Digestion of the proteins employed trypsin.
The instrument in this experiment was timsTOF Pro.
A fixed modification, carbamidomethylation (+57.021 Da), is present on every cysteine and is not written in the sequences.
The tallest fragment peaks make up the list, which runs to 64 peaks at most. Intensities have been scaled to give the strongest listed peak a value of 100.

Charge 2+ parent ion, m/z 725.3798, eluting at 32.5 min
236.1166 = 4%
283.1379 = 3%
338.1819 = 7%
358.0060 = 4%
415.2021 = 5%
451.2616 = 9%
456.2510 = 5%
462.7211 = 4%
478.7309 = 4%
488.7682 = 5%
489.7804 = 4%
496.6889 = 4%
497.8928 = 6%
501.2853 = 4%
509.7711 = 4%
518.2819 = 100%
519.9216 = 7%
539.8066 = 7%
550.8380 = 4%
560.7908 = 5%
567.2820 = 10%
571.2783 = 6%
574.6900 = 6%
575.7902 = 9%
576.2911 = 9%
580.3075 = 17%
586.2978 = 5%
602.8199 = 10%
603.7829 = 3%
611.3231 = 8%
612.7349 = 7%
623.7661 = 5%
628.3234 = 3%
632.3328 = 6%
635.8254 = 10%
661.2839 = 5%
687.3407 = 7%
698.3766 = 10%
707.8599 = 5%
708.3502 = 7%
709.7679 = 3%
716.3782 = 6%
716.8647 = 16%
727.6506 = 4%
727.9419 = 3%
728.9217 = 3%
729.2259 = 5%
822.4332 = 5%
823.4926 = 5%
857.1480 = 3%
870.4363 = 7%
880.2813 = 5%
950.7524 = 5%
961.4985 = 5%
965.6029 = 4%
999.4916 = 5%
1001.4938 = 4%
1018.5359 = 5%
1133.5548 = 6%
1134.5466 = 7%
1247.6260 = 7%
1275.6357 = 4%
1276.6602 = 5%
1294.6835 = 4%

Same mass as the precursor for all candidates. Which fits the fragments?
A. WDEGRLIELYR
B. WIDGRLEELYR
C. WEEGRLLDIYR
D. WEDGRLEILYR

Option B. Number of matched b and y ions: 7 for A, 13 for B, 5 for C and 5 for D.

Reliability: 99%
Fragment assignments: y(8) 2+ (518.28), y(4) (580.31), precursor-NH3 2+ (716.86), y(9)-NH3 2+ (567.28), y(9) 2+ isotope (576.29), y(9) 2+ (575.79), y(3) (451.26), b(7) (870.44), y(2) (338.18), y(10) 2+ (632.33), precursor-H2O 2+ (716.38), y(9)-NH3 (1133.55), y(8)-NH3 (1018.54), b(3) (415.20), y(6) (822.43), y(7)-NH3 (961.50), b(8) (999.49), y(7) 2+ (489.78), y(8)-NH3 2+ (509.77), b(10) (1275.64), b(5) (628.32)